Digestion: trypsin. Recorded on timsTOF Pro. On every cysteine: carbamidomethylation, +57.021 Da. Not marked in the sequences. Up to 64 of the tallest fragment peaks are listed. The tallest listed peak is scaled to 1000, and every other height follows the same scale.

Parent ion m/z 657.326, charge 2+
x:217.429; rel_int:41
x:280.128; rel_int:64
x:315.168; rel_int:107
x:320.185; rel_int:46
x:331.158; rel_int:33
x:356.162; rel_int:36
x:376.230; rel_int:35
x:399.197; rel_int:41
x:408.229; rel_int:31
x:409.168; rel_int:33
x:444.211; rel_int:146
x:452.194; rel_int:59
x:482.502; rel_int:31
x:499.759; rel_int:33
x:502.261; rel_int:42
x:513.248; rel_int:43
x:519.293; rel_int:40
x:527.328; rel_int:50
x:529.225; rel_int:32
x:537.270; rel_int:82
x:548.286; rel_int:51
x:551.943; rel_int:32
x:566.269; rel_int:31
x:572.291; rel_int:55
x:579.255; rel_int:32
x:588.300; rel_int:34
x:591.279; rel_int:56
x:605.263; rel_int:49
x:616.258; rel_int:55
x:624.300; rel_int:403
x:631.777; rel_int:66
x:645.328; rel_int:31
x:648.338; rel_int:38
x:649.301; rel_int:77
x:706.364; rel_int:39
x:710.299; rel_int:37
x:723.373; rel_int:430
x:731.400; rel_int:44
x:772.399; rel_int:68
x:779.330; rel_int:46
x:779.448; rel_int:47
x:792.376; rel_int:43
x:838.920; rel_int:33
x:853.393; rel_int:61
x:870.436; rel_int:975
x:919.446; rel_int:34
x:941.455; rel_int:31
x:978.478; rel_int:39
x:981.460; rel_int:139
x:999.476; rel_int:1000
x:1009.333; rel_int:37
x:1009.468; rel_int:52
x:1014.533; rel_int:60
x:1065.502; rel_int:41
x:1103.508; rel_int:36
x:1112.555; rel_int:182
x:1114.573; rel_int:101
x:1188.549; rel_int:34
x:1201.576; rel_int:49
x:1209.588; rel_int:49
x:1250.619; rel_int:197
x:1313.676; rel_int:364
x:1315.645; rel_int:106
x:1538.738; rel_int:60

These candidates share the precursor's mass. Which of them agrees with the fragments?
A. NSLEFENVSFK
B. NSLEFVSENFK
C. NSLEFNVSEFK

(B)
A count of matched b and y ions gives 7 for A, 10 for B and 7 for C.

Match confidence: very strong
Fragment assignments: {"y3": 408.229, "y4": 537.270, "y5": 624.300, "y6": 723.373, "y7": 870.436, "y8": 999.476, "y9": 1112.555, "b3": 315.168, "b4": 444.211, "b5": 591.279, "y8-H2O": 981.460}